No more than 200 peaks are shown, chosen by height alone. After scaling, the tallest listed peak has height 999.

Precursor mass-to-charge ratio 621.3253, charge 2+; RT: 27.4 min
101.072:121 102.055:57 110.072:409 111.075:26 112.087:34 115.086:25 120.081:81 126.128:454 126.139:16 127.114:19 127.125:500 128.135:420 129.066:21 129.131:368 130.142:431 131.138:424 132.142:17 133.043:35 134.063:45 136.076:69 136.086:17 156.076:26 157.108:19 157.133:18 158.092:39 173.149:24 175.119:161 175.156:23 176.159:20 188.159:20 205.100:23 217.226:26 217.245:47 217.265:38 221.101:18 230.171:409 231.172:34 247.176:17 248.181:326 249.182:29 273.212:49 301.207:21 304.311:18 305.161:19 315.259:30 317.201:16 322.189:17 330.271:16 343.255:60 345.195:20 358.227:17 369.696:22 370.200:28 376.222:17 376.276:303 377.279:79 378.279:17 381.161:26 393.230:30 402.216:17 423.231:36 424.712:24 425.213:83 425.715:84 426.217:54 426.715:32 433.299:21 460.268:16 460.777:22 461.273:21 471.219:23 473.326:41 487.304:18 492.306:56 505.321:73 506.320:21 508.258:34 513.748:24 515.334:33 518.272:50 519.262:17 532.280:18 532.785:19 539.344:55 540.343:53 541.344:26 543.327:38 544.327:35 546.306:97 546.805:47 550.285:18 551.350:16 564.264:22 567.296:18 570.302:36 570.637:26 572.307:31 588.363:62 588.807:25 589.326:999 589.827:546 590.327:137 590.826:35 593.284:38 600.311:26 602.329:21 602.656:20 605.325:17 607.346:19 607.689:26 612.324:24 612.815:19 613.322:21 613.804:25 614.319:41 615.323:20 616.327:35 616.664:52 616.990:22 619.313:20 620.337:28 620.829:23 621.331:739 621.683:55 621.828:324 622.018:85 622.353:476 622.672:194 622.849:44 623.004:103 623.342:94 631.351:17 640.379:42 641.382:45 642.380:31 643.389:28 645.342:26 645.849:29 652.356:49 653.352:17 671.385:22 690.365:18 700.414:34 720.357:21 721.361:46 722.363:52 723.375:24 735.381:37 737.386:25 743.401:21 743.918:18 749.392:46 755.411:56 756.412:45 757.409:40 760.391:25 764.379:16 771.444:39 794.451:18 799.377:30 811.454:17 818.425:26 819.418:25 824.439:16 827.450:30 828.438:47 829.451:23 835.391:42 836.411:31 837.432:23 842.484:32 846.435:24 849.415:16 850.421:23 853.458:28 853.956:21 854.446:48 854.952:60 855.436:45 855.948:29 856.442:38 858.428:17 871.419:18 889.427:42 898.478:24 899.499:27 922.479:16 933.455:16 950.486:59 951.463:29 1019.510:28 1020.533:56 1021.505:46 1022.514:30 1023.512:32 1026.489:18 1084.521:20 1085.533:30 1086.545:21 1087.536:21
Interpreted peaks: y(1) (175.119), y(2) (322.189), y(3) (423.231), b(1) (343.255), b(3) (543.327), b(4) (690.365), b(5) (819.418), y(1)-H2O (157.108), y(1)-NH3 (158.092), y(2)-NH3 (305.161), y(7)-CH4SO (835.391), b(5)-CH4SO (755.411), a(1) (315.259), a(3) (515.334), precursor-CH4SO++ (589.326), precursor-H2O++ (612.324), precursor-NH3++ (612.815), imm(E) (102.055), imm(R-NH3) (112.087), imm(F) (120.081), intact tag (230.171), reporter (126.128), reporter (127.125), reporter (128.135), reporter (129.131), reporter (130.142), reporter (131.138), reporter 13C (132.142), intact tag 13C (231.172), precursor-CH4SO++ 13C (589.827), precursor-CH4SO++ 13C2 (590.327), precursor-CH4SO++ 13C3 (590.826), precursor-NH3++ 13C (613.322), b(5)-CH4SO 13C (756.412), b(5)-CH4SO 13C2 (757.409)
Peptide: (tmt)-LAEM(ox)ETFR
Match confidence: 90%
Elemental formula: C51[13C]4H89N12[15N]O17S | Bonds covered: 6 of 7 | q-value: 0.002 | Order not shown by the fragments: A2-E3

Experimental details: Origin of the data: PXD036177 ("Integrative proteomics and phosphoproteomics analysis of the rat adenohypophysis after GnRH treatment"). Material from Rattus norvegicus was analysed. The sample: material: adenohypophysis; multiplexed conditions: negative control and GnRH (gonadorelin) treated. The digesting enzyme was trypsin. Acquisition details: instrument Q Exactive HF, fragmentation HCD.